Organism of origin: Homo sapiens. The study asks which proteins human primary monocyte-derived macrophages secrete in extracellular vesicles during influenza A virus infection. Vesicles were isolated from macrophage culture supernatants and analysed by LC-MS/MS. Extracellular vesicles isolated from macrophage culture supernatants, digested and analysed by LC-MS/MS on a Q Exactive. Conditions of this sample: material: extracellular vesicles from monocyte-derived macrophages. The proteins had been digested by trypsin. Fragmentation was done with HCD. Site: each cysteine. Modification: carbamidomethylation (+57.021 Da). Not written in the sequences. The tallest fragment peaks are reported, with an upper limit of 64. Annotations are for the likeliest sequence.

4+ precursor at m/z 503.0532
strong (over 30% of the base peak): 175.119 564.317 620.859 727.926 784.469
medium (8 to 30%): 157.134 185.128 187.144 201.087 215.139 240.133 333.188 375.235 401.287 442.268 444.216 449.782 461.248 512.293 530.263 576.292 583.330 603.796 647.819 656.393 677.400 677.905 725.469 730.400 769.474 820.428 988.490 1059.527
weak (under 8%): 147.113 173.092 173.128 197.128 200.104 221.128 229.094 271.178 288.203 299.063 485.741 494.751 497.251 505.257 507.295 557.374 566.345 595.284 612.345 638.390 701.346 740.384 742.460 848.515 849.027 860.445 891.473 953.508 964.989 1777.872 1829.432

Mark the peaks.
175.119: y1 +R, 288.203: y2 +I, 401.287: y3 +L, 557.374: y5 +GV, 742.460: y7 +GQ, 449.782: y8++ +R, 507.295: y9++ +D, 564.317: y10++ +N, 620.859: y11++ +L, 677.400: y12++ +I, 727.926: y13++ +T, 784.469: y14++ +L, 848.515: y15++ +K, 185.128: b2 +LA, 442.268: b4 +EK, 656.393: b6 +LT, 769.474: b7 +I, 271.178: y2-NH3, 612.345: y11-NH3++, 638.390: b6-H2O, 157.134: a2, 173.092: internal AE-CO, 187.144: internal LT-CO, 197.128: internal LT-H2O, 201.087: internal AE, 215.139: internal LT, 677.905: y12++ 13C

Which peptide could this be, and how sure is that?
LAEKLTILNDRGQGVLIR
Probability: 0.99

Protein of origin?
Nck-associated protein 1-like (NCKAP1L, P55160), residues 11 to 28.

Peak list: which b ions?
b2, b4, b6 and b7.